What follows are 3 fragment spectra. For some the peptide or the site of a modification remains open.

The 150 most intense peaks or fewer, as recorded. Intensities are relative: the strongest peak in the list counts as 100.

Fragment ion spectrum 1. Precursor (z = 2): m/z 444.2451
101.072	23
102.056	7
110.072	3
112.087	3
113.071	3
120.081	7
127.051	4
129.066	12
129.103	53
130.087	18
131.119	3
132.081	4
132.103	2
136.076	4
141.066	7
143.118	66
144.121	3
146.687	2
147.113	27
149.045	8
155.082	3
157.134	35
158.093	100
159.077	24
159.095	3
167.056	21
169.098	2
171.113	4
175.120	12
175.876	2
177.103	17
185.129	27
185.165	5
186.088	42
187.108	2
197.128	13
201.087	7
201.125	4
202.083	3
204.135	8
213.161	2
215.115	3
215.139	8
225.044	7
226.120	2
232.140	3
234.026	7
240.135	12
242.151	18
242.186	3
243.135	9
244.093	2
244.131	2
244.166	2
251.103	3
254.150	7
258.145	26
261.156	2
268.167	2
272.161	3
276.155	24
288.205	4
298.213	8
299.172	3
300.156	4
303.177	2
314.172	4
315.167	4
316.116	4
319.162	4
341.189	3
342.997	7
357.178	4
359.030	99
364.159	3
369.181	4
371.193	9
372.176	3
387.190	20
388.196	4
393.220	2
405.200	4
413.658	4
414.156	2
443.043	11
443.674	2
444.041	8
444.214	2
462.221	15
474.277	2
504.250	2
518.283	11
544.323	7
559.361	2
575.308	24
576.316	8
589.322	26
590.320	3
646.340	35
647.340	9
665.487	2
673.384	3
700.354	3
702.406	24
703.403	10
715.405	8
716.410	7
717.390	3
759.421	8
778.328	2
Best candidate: (+57.02)-GALALEEK (likely, 70%)
Fragment matches:
102.056 → imm E
129.103 → y1-18
130.087 → y1-17
147.113 → y1
158.093 → a2
159.095 → a2 13C
186.088 → b2
258.145 → y2-18
276.155 → y2
298.213 → LAL internal
299.172 → b3
314.172 → ALE internal
372.176 → LEE internal
387.190 → y3-18
388.196 → y3-18 13C
405.200 → y3
518.283 → y4
589.322 → y5
590.320 → y5 13C
702.406 → y6
703.403 → y6 13C

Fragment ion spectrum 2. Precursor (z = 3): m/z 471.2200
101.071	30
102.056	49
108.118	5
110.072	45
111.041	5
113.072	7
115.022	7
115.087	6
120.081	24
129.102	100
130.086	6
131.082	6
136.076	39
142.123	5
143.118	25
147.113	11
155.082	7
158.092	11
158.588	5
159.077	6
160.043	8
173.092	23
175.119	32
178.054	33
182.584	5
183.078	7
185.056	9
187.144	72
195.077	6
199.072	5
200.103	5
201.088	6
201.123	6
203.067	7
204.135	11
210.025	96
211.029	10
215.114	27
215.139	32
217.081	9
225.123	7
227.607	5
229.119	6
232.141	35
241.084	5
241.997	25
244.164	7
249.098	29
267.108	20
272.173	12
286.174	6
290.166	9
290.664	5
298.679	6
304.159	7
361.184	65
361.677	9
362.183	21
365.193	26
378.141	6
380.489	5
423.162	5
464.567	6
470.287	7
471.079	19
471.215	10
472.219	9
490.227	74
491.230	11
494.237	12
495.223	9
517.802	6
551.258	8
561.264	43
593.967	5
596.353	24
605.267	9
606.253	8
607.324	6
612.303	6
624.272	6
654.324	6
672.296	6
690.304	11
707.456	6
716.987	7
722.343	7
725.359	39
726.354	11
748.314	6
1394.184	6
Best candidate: VQHELDEAEE(+57.02)R (likely, 65%); or VQHELDEAE(+57.02)ER (unlikely, 5%)
Fragment matches for the leading candidate:
101.071 → imm Q
102.056 → imm E
110.072 → imm H
158.092 → y1-17
175.119 → y1
304.159 → b5^2+
361.184 → y2
361.677 → b6^2+
365.193 → b3
472.219 → y3-18
490.227 → y3
491.230 → y3 13C
494.237 → b4
495.223 → HELD internal
561.264 → y4
607.324 → b5
672.296 → y5-18
690.304 → y5
722.343 → b6

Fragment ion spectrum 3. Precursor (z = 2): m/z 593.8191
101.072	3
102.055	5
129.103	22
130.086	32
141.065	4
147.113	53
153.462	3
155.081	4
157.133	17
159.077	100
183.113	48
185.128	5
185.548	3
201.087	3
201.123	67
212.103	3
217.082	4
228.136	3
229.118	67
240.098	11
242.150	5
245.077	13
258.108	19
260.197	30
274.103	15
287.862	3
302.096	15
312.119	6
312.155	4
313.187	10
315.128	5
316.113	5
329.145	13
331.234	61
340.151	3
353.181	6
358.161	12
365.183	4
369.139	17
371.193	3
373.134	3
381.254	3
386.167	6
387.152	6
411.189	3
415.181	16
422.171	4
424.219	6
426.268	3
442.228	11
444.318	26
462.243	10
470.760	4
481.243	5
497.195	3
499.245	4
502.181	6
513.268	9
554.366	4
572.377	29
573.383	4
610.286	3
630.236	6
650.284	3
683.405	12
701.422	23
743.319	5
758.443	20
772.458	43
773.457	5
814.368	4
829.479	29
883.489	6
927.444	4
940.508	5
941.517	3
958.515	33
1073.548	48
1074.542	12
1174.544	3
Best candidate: LDEAE(+57.02)QLALK (unlikely, 25%); or LDE(+57.02)AEQLALK (unlikely, 25%); or LDE(+57.02)AEQIALK (unlikely, 25%)
Fragment matches for the leading candidate:
101.072 → imm Q
102.055 → imm E
129.103 → y1-18
130.086 → y1-17
147.113 → y1
157.133 → LA-28 internal
185.128 → LA internal
201.087 → EA internal
201.123 → a2
217.082 → DE-28 internal
229.118 → b2
240.098 → AE(+57.02)-18 internal
242.150 → QL internal
245.077 → DE internal
258.108 → AE(+57.02) internal
260.197 → y2
313.187 → QLA internal
315.128 → E(+57.02)Q internal
316.113 → DEA internal
331.234 → y3
340.151 → b3-18
358.161 → b3
369.139 → EAE(+57.02)-18 internal
386.167 → AE(+57.02)Q internal
387.152 → EAE(+57.02) internal
411.189 → b4-18
426.268 → QLAL internal
444.318 → y4
470.760 → y8-18^2+
502.181 → DEAE(+57.02) internal
572.377 → y5
573.383 → y5 13C
743.319 → b6
758.443 → y6
829.479 → y7
927.444 → b8
940.508 → y8-18
941.517 → y8-18 13C
958.515 → y8
1073.548 → y9

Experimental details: Organism of origin: Mus musculus. Sample details: material: cardiomyocytes; treatment: biotinylated CHAPIR piRNA pull-down; time: 48 h after transfection; extract: streptavidin bead pull-down, whole gel lane. Cleavage enzyme: trypsin. Recorded on Q Exactive.